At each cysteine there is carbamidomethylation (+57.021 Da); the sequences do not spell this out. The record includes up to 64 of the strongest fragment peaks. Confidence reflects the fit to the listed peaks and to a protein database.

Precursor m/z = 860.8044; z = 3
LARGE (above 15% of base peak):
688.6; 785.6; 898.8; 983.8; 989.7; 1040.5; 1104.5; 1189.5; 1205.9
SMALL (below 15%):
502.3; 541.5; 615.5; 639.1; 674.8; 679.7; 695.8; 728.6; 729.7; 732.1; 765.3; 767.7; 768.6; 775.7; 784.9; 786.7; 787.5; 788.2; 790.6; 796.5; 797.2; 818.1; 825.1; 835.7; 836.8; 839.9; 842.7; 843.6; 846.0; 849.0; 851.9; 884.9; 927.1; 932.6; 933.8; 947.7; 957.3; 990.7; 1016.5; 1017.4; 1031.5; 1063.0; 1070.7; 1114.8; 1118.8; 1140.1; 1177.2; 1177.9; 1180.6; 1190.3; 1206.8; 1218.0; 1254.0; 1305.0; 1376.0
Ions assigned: y6 = 615.5 | y7 = 728.6 | y8 = 785.6 | y9 = 932.6 | y10 = 989.7 | y11 = 1118.8 | y12 = 1205.9 | y13 = 1305.0 | y22++ = 1177.2 | b5 = 541.5 | b8 = 947.7 | b11++ = 639.1 | b12 = 1376.0 | b12++ = 688.6 | b13++ = 732.1 | b14++ = 796.5 | b15++ = 825.1 | b16++ = 898.8 | b17++ = 927.1 | b18++ = 983.8 | b19++ = 1040.5 | b20++ = 1104.5 | b22++ = 1189.5 | y8-NH3 = 768.6 | b22-H2O++ = 1180.6 | y7 iso1 = 729.7 | y8 iso1 = 786.7 | y10 iso1 = 990.7 | y12 iso1 = 1206.8
Candidate: VKVDVKDYDTLVSEGFGLLQAVGK (0.99)
Formula: C117H190N28O37
Calculated monoisotopic mass: 2579.3847 Da
Mass error: +2.6 ppm
Share of listed intensity explained: 69%
Bonds covered: 14 of 23
Protein: Probable cytosol aminopeptidase (ampA, A0A0H3K700)
Order not fixed by the main ion series: V1-K2, V3-V5, K6-Y8, D9-L11, A21-V22, G23-K24

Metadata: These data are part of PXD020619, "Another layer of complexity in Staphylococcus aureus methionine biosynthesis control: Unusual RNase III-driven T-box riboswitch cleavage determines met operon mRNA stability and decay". The sample material stems from Staphylococcus aureus subsp. aureus str. Newman. Sample details: strain: Newman; material: cells; medium: chemically defined medium without methionine; treatment: methionine addition after methionine deprivation; dose: 10 mM methionine; time: 60 min after methionine addition; method: Orbitrap Elite, label-free. Proteins were proteolysed with trypsin. The experiment used CID for fragmentation. Fragment masses are of low resolution, good to about 0.5 m/z.